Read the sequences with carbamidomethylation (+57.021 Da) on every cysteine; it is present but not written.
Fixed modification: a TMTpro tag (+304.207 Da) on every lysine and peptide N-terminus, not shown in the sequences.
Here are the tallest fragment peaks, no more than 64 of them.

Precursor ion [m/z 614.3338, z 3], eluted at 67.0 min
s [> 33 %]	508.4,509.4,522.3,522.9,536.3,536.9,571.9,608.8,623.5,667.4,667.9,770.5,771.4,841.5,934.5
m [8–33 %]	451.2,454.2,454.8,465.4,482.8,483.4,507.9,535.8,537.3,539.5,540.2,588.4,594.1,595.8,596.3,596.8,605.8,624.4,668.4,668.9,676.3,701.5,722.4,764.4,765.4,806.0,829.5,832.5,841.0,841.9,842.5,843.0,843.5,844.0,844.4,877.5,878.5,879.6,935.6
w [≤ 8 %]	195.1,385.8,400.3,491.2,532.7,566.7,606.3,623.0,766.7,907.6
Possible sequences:
#1 CEAVIGHFN[+0.9840]GK: 99%
Calculated mass: 1839.9798 Da | Precursor mass error: -0.2 ppm | Protein: RNA-binding motif, single-stranded-interacting protein 1 (RBMS1, P29558) | Protein's organism: Homo sapiens
Explained peaks: 385.8 [y4++], 451.2 [y1], 454.2 [y5++], 465.4 [b1], 482.8 [y6++], 508.4 [y2], 509.4 [y2 isotope], 536.3 [b7++], 539.5 [y7++], 606.3 [y3-NH3], 608.8 [precursor-H2O+++], 623.5 [y3], 667.4 [b9++], 764.4 [b4], 770.5 [y4], 771.4 [y4 isotope], 877.5 [b5], 907.6 [y5], 934.5 [b6], 935.6 [b6 isotope]

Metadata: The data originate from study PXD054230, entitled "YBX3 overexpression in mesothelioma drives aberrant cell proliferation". The sample was taken from Homo sapiens. Sample details: material: cultured cells; extract: OOPS interface (RNA-bound proteins); mixed conditions: mesothelioma patient-derived cell lines 7T, 8T, 13T and healthy primary control cells. Enzyme used for proteolysis: trypsin. Acquisition: CID on Orbitrap Fusion Lumos. Expect fragment mass errors of up to 0.5 m/z.